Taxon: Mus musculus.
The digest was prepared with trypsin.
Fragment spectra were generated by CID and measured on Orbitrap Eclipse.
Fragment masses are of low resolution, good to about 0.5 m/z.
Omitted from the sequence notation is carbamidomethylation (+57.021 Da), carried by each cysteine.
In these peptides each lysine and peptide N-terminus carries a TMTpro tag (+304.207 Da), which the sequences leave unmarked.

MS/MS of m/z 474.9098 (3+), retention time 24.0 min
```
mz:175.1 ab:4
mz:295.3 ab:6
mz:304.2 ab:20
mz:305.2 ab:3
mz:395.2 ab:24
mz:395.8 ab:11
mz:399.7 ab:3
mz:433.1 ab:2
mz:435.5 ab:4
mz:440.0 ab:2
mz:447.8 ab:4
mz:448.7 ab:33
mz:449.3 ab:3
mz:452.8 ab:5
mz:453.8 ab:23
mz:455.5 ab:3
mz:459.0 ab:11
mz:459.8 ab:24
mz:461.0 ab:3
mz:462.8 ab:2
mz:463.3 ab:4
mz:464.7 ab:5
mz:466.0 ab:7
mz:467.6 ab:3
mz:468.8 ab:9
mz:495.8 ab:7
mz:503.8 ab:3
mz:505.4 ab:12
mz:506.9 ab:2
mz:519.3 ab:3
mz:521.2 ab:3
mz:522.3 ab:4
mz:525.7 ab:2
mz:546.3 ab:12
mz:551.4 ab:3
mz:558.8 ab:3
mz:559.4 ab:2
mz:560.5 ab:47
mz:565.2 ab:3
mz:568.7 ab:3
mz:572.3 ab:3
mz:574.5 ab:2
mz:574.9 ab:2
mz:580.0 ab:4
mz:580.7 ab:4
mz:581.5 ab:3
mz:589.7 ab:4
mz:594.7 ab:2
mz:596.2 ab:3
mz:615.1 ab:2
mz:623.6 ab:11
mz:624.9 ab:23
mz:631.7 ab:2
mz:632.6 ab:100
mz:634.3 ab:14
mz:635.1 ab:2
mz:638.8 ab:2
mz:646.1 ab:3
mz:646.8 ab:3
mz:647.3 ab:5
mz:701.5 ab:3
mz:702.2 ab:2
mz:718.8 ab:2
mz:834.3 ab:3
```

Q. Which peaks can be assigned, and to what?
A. b7++ 560.5, y7++ 459.8, y6++ 395.2, b8++ 624.9, y2 304.2, b3 634.3, b2 505.4, y1 175.1, b5 834.3, b3 M+1 635.1

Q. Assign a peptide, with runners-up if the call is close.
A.
* AEEAEREER, near certain

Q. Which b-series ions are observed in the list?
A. b2, b3, b5, b7 and b8.